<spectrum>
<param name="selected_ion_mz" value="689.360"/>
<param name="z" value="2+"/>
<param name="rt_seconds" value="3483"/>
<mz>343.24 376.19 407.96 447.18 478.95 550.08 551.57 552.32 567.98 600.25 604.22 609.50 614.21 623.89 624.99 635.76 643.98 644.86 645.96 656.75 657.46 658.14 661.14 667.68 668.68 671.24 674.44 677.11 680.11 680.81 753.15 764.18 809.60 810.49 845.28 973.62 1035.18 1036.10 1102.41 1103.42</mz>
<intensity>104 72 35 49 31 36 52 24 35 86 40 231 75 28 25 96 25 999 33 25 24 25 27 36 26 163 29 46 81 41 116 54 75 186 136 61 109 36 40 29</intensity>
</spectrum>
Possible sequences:
1. [+229.1629]-LPSSPVYEDAA (prob. 99%)
Modifications: a TMT 6/10/11-plex tag on the N-terminus | Monoisotopic mass: 1376.7027 Da | Protein: Src substrate cortactin (CTTN, Q14247) | Location: 415-425 | Neutral mass: 1376.705 Da | Order not fixed by the main ion series: P2-S4, P5-V6, D9-A11
Peak labels:
mz,ion
343.24,b1
550.08,y5-H2O
614.21,b4
680.11,parent-H2O²⁺
764.18,y7
810.49,b6
973.62,b7
1035.18,y10
1036.10,y10+i
1102.41,b8
1103.42,b8+i

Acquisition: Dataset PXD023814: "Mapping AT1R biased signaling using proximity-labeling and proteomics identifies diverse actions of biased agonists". The sample derives from Homo sapiens. Digestion enzyme: trypsin. The data were collected using CID fragmentation. Fragments were measured at unit resolution, so match them within 0.5 m/z.